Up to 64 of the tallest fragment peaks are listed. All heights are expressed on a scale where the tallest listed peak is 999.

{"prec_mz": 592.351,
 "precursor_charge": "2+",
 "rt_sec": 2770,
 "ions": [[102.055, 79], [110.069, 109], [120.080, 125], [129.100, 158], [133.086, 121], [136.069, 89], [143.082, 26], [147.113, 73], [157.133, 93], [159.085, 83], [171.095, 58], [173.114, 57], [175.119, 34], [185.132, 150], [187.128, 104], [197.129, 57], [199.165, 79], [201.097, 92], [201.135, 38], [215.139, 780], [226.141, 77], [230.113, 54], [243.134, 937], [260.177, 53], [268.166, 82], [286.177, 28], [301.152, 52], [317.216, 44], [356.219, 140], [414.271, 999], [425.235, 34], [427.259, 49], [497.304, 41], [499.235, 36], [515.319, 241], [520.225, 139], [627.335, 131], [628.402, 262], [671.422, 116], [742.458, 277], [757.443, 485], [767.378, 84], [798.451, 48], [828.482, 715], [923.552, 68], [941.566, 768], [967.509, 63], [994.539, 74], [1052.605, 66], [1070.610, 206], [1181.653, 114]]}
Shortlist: {"IELAELTPGLK": "99%"}
Molecular formula: C54H94N12O17
Calculated mass: 1182.6860 Da
Matched intensity: 68%
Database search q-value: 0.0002
Observed mass: 1182.687 Da
Order not fixed by the main ion series: G9-L10
Fragment matches: imm. E at 102.055, y1 at 147.113, a2 at 215.139, b2 at 243.134, int(PGL) at 268.166, y3 at 317.216, b3 at 356.219, y4 at 414.271, b4 at 427.259, y5-H2O at 497.304, y5 at 515.319, y6 at 628.402, y7 at 757.443, y8 at 828.482, y9-H2O at 923.552, y9 at 941.566, y10-H2O at 1052.605, y10 at 1070.610

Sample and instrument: Protease for the digest: trypsin.